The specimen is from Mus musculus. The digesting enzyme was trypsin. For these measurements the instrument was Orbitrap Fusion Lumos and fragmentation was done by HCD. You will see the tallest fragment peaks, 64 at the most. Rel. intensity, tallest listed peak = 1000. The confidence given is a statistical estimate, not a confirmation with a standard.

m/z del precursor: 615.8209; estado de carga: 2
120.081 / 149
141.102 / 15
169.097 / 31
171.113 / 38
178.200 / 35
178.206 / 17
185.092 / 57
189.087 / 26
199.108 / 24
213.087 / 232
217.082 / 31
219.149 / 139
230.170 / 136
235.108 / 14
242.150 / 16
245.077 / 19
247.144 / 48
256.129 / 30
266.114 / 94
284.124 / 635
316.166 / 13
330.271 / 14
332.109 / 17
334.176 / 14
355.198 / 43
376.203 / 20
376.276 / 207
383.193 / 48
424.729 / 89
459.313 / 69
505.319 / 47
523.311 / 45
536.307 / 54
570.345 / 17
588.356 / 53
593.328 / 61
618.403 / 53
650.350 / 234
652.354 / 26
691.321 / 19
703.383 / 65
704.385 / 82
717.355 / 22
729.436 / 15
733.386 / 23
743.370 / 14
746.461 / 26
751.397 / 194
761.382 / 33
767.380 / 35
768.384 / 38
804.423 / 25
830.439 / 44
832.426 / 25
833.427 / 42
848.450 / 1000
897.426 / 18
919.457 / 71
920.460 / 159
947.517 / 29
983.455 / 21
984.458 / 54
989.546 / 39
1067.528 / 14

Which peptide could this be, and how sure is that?
DPAVPTGGC[+57.0215]K[+229.1629]
Chance of being right: 99%

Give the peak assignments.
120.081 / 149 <?>
141.102 / 15 <int PA-CO>
169.097 / 31 <int PA>
171.113 / 38 <int AV>
178.200 / 35 <?>
178.206 / 17 <?>
185.092 / 57 <a2>
189.087 / 26 <?>
199.108 / 24 <int PT>
213.087 / 232 <b2>
217.082 / 31 <?>
219.149 / 139 <?>
230.170 / 136 <tag ion>
235.108 / 14 <?>
242.150 / 16 <?>
245.077 / 19 <?>
247.144 / 48 <?>
256.129 / 30 <a3>
266.114 / 94 <b3-H2O>
284.124 / 635 <b3>
316.166 / 13 <?>
330.271 / 14 <?>
332.109 / 17 <?>
334.176 / 14 <?>
355.198 / 43 <a4>
376.203 / 20 <y5++>
376.276 / 207 <y1>
383.193 / 48 <b4>
424.729 / 89 <y6++>
459.313 / 69 <?>
505.319 / 47 <?>
523.311 / 45 <?>
536.307 / 54 <y2>
570.345 / 17 <?>
588.356 / 53 <?>
593.328 / 61 <y3>
618.403 / 53 <?>
650.350 / 234 <y4>
652.354 / 26 <?>
691.321 / 19 <?>
703.383 / 65 <?>
704.385 / 82 <?>
717.355 / 22 <?>
729.436 / 15 <?>
733.386 / 23 <y5-H2O>
743.370 / 14 <?>
746.461 / 26 <?>
751.397 / 194 <y5>
761.382 / 33 <?>
767.380 / 35 <?>
768.384 / 38 <?>
804.423 / 25 <?>
830.439 / 44 <y6-H2O>
832.426 / 25 <?>
833.427 / 42 <?>
848.450 / 1000 <y6>
897.426 / 18 <?>
919.457 / 71 <?>
920.460 / 159 <?>
947.517 / 29 <y7>
983.455 / 21 <?>
984.458 / 54 <?>
989.546 / 39 <?>
1067.528 / 14 <?>

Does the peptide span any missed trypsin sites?
Zero.